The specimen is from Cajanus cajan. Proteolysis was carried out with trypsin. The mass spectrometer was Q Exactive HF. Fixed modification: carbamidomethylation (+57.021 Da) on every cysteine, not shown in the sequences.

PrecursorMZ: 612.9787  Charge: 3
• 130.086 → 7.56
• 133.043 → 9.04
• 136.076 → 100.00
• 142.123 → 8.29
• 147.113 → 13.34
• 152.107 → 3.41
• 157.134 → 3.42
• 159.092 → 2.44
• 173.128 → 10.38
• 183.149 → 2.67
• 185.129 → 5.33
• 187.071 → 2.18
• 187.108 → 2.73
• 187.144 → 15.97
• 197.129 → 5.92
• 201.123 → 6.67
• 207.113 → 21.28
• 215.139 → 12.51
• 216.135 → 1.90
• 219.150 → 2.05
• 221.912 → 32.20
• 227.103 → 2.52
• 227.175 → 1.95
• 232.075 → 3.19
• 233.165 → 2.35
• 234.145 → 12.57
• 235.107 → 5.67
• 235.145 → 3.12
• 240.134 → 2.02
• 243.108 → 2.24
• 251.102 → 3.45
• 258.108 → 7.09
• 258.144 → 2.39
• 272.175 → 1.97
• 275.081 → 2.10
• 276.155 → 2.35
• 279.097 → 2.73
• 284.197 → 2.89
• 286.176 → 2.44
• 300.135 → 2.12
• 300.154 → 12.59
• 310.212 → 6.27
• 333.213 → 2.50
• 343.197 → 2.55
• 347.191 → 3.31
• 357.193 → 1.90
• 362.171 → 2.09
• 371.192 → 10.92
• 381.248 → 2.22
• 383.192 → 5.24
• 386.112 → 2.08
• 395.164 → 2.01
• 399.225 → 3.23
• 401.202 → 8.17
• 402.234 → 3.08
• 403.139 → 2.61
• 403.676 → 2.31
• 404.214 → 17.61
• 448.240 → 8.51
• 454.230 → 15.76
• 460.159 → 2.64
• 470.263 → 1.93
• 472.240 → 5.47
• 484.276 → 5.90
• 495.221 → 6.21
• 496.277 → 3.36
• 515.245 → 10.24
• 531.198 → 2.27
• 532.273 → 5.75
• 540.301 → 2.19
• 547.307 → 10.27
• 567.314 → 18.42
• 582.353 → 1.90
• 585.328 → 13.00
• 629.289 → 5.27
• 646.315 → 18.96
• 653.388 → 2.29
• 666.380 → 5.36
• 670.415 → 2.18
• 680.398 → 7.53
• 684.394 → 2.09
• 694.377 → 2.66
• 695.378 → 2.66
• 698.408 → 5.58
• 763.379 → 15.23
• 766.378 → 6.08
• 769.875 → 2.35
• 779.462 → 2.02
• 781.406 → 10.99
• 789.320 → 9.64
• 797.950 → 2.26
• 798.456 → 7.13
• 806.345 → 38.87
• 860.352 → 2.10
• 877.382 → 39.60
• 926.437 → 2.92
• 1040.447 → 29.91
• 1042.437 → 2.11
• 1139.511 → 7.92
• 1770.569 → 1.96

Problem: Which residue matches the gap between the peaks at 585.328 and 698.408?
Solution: The spacing comes out at 113.080. That corresponds to leucine or isoleucine (L/I), residue mass 113.084.

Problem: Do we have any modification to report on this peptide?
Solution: No, there is none to report.

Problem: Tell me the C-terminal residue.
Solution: K, lysine.

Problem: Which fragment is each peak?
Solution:
m/z 147.113: y1 +K
m/z 276.155: y2 +E
m/z 347.191: y3 +A
m/z 404.214: y4 +G
m/z 532.273: y5 +Q
m/z 646.315: y6 +N
m/z 806.345: y7 +C
m/z 403.676: y7^2+
m/z 877.382: y8 +A
m/z 1040.447: y9 +Y
m/z 1139.511: y10 +V
m/z 215.139: b2 +LT
m/z 585.328: b6
m/z 698.408: b7 +L
m/z 130.086: y1-NH3
m/z 258.144: y2-H2O
m/z 515.245: y5-NH3
m/z 629.289: y6-NH3
m/z 789.320: y7-NH3
m/z 395.164: y7-NH3^2+
m/z 860.352: y8-NH3
m/z 197.129: b2-H2O
m/z 310.212: b3-H2O
m/z 381.248: b4-H2O
m/z 496.277: b5-H2O
m/z 567.314: b6-H2O
m/z 680.398: b7-H2O
m/z 779.462: b8-H2O
m/z 187.144: a2
m/z 670.415: a7
m/z 157.134: LA-CO internal
m/z 185.129: LA internal
m/z 187.071: AD internal
m/z 207.113: YA-CO internal
m/z 232.075: AC internal
m/z 235.107: YA internal
m/z 243.108: NQ internal
m/z 258.108: ADA internal
m/z 275.081: CN internal
m/z 284.197: ALV internal
m/z 286.176: TLA internal
m/z 300.154: LAD internal
m/z 371.192: LADA internal
m/z 399.225: DALV internal
m/z 401.202: TLAD internal
m/z 403.139: CNQ internal
m/z 460.159: CNQG internal
m/z 133.043: imm. C(cam)
m/z 136.076: imm. Y

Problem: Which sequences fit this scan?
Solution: LTLADALVYACNQGAEK - 99%

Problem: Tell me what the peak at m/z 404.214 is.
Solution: m/z 404.214 is y4: the last 4 residues (GAEK), charge 1+.

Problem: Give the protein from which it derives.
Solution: Leucine aminopeptidase 1 (KK1_031097, A0A151RXM3), residues 435 to 451.

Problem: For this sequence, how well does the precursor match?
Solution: Referenced to the computed m/z of 612.9769, the error is +3.0 ppm.